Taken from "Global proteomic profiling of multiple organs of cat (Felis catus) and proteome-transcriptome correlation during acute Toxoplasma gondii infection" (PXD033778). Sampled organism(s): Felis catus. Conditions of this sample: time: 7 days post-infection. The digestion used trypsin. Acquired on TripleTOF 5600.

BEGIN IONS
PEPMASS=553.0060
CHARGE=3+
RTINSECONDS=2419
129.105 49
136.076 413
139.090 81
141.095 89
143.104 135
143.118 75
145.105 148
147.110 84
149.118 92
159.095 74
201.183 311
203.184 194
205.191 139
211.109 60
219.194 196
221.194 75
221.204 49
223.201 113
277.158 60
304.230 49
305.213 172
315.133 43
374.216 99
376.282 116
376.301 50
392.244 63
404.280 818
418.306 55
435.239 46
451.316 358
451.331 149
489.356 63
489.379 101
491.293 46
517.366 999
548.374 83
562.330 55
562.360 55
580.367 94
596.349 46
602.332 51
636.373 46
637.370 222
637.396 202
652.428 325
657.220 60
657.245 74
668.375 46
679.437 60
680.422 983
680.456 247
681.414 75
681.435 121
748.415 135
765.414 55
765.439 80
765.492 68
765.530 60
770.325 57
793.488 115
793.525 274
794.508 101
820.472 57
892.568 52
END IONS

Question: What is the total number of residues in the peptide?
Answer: The peptide is 9 residues long.

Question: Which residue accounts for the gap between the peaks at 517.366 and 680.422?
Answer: With a residue mass of 163.063, tyrosine (Y) matches the gap of 163.056.

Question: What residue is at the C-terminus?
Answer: Lysine (K)

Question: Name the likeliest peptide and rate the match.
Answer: [iTRAQ8plex]-VLYLVQGEK[iTRAQ8plex]
Confidence: 0.99
Competing matches: nothing close

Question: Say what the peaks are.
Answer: 517.37 (b2); 680.42 (b3); 404.28 (b1); 136.08 (Imm-Y); 451.32 (y1); 652.43 (a3); 793.53 (b4); 637.37 (y3); 305.21 (tag ion); 748.42 (y4-NH3); 376.28 (a1); 489.38 (a2); 374.22 (y4-H2O²⁺); 580.37 (y2); 765.44 (y4); 562.33 (y7-NH3²⁺); 562.36 (y2-H2O); 892.57 (b5)